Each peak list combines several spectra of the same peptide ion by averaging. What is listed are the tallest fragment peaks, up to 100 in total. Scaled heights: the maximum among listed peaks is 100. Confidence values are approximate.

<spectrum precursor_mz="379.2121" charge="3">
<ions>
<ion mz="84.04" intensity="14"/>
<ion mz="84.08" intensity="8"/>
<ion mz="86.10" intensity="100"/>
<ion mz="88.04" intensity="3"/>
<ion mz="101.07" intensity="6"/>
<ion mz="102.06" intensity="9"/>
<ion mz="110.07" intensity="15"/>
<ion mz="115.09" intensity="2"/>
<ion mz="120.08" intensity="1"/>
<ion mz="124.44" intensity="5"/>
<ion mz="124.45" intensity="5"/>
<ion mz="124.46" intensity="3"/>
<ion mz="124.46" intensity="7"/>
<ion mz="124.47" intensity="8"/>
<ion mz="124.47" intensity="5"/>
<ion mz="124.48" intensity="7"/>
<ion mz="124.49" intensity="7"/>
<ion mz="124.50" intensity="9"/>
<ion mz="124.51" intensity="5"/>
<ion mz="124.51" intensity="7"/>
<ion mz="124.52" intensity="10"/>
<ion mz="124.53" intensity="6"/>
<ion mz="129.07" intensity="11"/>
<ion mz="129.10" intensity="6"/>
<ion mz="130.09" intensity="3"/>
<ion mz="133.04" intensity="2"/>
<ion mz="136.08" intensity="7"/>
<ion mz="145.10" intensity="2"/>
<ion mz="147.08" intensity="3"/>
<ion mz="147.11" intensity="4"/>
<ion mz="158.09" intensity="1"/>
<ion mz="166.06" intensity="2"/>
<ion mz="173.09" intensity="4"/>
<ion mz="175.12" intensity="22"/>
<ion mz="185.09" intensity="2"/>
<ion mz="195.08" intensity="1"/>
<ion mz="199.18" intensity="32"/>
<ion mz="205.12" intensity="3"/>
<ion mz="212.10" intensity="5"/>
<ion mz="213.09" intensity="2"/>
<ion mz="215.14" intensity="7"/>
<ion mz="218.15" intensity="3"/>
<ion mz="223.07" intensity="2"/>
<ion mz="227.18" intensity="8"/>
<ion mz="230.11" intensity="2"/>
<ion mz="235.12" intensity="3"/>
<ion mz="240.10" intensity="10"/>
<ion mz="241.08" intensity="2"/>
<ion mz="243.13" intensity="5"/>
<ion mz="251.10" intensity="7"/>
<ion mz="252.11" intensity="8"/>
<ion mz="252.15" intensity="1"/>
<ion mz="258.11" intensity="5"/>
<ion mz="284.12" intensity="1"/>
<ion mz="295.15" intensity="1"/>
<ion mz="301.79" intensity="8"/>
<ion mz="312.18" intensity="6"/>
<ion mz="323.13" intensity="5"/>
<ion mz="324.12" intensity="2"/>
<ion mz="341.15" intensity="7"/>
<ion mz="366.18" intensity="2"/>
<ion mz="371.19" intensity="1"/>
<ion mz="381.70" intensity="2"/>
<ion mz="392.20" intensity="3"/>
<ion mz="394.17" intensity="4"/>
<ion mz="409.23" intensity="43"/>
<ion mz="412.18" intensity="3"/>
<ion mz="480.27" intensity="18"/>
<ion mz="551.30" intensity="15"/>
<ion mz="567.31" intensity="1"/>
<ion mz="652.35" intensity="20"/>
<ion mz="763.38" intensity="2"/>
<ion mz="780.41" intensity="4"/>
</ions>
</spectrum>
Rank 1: LLEQTAAPHR
Conf.: 0.99
Next best: -
Modified residues: none
Theoretical neutral mass: 1134.6146 Da
Intensity explained: 65%
Cleavages seen: 8 of 9
Source protein: Sensor protein KdpD (kdpD, P21865)
Taxon: Escherichia coli
Residues whose order the peaks leave open: none
Peak annotations:
84.04: E-18 immonium
86.10: L/I immonium
101.07: Q immonium
102.06: E immonium
110.07: H immonium
145.10: internal TA-28
158.09: y1-17
173.09: internal TA
175.12: y1
199.18: a2
205.12: y3^2+
212.10: internal QT-18
215.14: internal LE-28
227.18: b2
230.11: internal QT
235.12: internal PH
240.10: internal EQ-18
243.13: internal LE
258.11: internal EQ
295.15: y2-17
312.18: y2
371.19: internal LEQ
381.70: y7-18^2+
392.20: y3-17
409.23: y3
480.27: y4
551.30: y5
567.31: b5-18
652.35: y6
763.38: y7-17
780.41: y7

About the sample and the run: The sample was taken from Escherichia coli. The peptide ions were fragmented by HCD.